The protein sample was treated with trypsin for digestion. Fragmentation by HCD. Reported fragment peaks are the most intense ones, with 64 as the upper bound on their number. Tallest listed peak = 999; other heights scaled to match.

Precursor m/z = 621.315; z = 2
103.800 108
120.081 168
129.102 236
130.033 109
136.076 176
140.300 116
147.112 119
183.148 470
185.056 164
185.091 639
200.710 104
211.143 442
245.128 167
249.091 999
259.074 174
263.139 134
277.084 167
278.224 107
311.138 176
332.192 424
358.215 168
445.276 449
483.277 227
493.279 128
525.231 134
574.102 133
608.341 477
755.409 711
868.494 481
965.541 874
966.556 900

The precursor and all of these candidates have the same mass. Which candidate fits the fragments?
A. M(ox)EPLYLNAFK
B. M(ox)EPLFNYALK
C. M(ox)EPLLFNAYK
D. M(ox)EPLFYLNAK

Option: D; peptide: M(ox)EPLFYLNAK. b and y ion matches: 6 for A, 7 for B, 6 for C and 9 for D.

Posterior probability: 0.99
Matched peaks: 120.08 imm. F; 129.10 y1-H2O; 136.08 imm. Y; 147.11 y1; 183.15 int. PL-CO; 211.14 int. PL; 249.09 a2; 259.07 b2-H2O; 277.08 b2; 311.14 int. FY; 332.19 y3; 358.22 int. PLF; 445.28 y4; 483.28 y8++; 608.34 y5; 755.41 y6; 868.49 y7; 965.54 y8